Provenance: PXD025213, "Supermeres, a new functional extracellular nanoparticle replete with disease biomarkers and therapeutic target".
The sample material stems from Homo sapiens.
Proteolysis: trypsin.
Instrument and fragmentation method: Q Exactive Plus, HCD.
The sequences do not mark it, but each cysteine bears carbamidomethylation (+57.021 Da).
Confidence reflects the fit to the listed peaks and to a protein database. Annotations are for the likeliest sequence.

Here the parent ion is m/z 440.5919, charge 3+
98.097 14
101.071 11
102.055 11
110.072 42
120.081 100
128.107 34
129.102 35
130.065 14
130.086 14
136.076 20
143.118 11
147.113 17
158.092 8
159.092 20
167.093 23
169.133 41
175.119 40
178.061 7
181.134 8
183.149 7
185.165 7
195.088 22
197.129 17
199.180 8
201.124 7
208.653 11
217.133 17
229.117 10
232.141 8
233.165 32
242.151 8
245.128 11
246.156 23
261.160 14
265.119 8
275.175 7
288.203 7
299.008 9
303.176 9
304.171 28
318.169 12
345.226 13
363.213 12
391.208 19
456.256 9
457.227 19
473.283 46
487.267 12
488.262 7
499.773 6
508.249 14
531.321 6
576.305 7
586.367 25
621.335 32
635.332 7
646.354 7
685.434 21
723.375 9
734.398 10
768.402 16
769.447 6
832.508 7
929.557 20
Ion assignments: y_1 175.119; y_2 232.141; y_3 345.226; y_4 473.283; y_5 586.367; y_6 685.434; y_7 832.508; y_8 929.557; b_2 197.129; b_4 391.208; b_5 488.262; b_6 635.332; b_6 2+ 318.169; b_7 734.398; y_1-NH3 158.092; y_4-NH3 456.256; a_2 169.133; a_4 363.213; internal GH-CO 167.093; internal GH 195.088; internal PF-CO 217.133; internal IQ 242.151; internal PF 245.128; imm Q 101.071; imm H 110.072; imm F 120.081
Matches:
1. [Delta:H(2)C(2)]-AVGHPFVIQLGR [0.85]
2. anything else [0.15]
PTMs: an acetaldehyde adduct on the N-terminus
Calculated mass: 1318.7510 Da
Error: +2.2 ppm
Bonds covered: 9 of 11
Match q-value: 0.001